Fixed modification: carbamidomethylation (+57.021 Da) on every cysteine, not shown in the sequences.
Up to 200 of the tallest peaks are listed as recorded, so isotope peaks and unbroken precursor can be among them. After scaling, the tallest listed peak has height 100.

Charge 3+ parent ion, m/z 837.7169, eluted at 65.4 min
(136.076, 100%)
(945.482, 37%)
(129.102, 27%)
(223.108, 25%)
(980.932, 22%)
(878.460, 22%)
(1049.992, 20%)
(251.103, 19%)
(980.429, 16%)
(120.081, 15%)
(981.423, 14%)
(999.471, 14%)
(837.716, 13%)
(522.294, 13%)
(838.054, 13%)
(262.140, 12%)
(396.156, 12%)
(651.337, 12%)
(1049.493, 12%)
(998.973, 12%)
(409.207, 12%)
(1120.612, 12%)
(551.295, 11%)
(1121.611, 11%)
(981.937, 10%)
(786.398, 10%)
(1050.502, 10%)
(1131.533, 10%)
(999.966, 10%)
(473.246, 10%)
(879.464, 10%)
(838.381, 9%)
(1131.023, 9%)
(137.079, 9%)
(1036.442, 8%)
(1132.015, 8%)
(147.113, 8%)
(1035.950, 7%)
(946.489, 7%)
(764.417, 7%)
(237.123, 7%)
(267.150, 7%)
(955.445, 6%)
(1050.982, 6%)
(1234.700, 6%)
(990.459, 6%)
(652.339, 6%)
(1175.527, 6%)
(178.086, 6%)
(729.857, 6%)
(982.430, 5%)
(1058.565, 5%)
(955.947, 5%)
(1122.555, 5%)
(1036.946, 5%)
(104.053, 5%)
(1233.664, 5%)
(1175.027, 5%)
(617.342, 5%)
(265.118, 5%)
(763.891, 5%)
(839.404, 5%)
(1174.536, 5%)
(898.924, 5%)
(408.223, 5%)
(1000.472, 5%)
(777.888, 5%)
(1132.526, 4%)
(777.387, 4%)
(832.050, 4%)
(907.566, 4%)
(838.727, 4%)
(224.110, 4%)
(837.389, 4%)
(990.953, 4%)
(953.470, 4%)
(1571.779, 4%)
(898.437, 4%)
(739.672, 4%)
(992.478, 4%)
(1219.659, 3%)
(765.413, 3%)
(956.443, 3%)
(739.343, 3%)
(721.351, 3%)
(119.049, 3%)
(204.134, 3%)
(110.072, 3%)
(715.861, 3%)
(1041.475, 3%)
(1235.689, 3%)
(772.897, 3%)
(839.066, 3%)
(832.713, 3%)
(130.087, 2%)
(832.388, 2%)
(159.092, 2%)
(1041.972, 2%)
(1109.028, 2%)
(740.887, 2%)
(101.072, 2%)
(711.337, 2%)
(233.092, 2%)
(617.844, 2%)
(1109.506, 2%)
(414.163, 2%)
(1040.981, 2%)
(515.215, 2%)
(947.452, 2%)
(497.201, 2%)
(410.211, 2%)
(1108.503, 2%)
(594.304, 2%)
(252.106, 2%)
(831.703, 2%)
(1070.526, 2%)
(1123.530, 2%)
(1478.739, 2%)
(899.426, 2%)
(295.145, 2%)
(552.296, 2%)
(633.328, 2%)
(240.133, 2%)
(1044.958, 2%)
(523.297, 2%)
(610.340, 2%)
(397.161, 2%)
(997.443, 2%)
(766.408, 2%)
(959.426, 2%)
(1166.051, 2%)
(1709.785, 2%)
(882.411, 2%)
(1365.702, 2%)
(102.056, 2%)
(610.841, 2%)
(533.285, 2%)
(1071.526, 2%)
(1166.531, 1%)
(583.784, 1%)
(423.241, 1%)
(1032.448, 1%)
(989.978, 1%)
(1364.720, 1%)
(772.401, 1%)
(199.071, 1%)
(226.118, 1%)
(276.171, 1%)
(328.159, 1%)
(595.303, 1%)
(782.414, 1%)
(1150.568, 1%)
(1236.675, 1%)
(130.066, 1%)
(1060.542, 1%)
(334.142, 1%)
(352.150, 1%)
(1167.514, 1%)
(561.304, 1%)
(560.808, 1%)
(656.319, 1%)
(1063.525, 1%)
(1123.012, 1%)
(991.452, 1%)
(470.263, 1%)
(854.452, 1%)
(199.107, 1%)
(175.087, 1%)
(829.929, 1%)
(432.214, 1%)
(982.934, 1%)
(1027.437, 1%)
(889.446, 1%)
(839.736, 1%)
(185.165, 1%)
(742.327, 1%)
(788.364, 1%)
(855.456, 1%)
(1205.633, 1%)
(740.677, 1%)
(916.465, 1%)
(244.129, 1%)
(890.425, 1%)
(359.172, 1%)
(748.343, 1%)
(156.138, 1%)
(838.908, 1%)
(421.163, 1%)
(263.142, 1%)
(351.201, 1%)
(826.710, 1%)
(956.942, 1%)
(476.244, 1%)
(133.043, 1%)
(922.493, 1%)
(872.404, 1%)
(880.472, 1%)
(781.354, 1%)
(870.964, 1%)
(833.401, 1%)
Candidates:
1. YSYTSNSDDNMLKN[+0.9840]IELFDKL | 85%
2. none of these | 15%
Mods: deamidation on N14
Theoretical neutral mass: 2510.1523 Da
Matched intensity: 44%
Bonds covered: 11 of 20
Protein match: BTB/POZ domain-containing adapter for CUL3-mediated RhoA degradation protein 3 (KCTD10, Q9H3F6)
Protein's organism: Homo sapiens
Residues the ladder does not order: S7-N10, K13-I15, E16-L17, F18-L21
Identified fragments: 102.056 E immonium; 104.053 M immonium; 120.081 F immonium; 136.076 Y immonium; 137.079 Y immonium iso1; 223.108 a2; 224.110 a2 iso1; 233.092 b2-H2O; 251.103 b2; 252.106 b2 iso1; 352.150 internal SYT; 359.172 internal NML; 396.156 b3-H2O; 397.161 b3-H2O iso1; 414.163 b3; 497.201 b4-H2O; 515.215 b4; 522.294 y4; 523.297 y4 iso1; 560.808 y9++; 561.304 y9++ iso1; 617.342 y10++; 617.844 y10++ iso1; 764.417 y6; 831.703 prec-H2O+++; 832.050 prec-NH3+++; 832.388 prec-NH3+++ iso1; 837.716 prec+++; 838.054 prec+++ iso1; 838.381 prec+++ iso2; 889.446 y15-H2O++; 898.437 y15++; 955.445 y16++; 955.947 y16++ iso1; 956.443 y16++ iso2; 956.942 y16++ iso3; 989.978 y17-H2O++; 990.459 y17-NH3++; 990.953 y17-NH3++ iso1; 991.452 y17-NH3++ iso2; 998.973 y17++; 999.471 y17++ iso1; 999.966 y17++ iso2; 1000.472 y17++ iso3; 1040.981 y18-NH3++; 1041.475 y18-NH3++ iso1; 1041.972 y18-NH3++ iso2; 1049.493 y18++; 1049.992 y18++ iso1; 1050.502 y18++ iso2; 1120.612 y9; 1121.611 y9 iso1; 1131.023 y19++; 1131.533 y19++ iso1; 1166.051 y20-NH3++; 1174.536 y20++; 1364.720 y11

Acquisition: The analysed material came from Homo sapiens. The sample: strain: Jurkat; extract: K-GG peptide immunoprecipitation; method: SILAC triple labelling (light/medium/heavy), basic reversed-phase fractionation; fraction: basic reversed-phase fraction 3. The peptide ions were fragmented by HCD.